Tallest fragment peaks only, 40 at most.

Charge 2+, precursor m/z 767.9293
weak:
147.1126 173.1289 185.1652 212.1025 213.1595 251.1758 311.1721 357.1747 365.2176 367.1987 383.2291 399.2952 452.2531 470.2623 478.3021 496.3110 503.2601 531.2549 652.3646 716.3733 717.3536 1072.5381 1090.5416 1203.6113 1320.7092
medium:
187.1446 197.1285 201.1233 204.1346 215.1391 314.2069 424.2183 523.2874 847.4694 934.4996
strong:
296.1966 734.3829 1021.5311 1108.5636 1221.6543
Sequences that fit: {"ITVLSSSLPNVGYGK": "very high"}
Modifications: none
Error: +2.5 ppm
Matched intensity: 91%
Backbone bonds with an ion: 12 of 14
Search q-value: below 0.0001
Source protein: Protein transport protein SEC24 (SMACR_03493, A0A8S8ZGI0)
Observed mass: 1533.844 Da
Fragment assignments:
y1: 147.1126
int(TV-28): 173.1289
int(VL-28): 185.1652
a2: 187.1446
b2-18: 197.1285
int(TV): 201.1233
y2: 204.1346
int(PN): 212.1025
int(VL): 213.1595
b2: 215.1391
b3-18: 296.1966
int(PNV): 311.1721
b3: 314.2069
y3: 367.1987
y4: 424.2183
b5-18: 496.3110
y5: 523.2874
int(PNVGY): 531.2549
y7-17: 717.3536
y7: 734.3829
y8: 847.4694
y9: 934.4996
y10: 1021.5311
y11-18: 1090.5416
y11: 1108.5636
y12: 1221.6543
y13: 1320.7092

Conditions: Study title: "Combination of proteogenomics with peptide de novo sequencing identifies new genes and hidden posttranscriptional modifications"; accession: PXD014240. In terms of species, the sample is from Sordaria macrospora. Experimental condition: strain: R19027 (wild type); genotype: wild type; genome: PRJNA391581; material: mycelium; time: 7 days; medium: BMM liquid medium; method: trypsin digestion, pH 8. Protease for the digest: trypsin.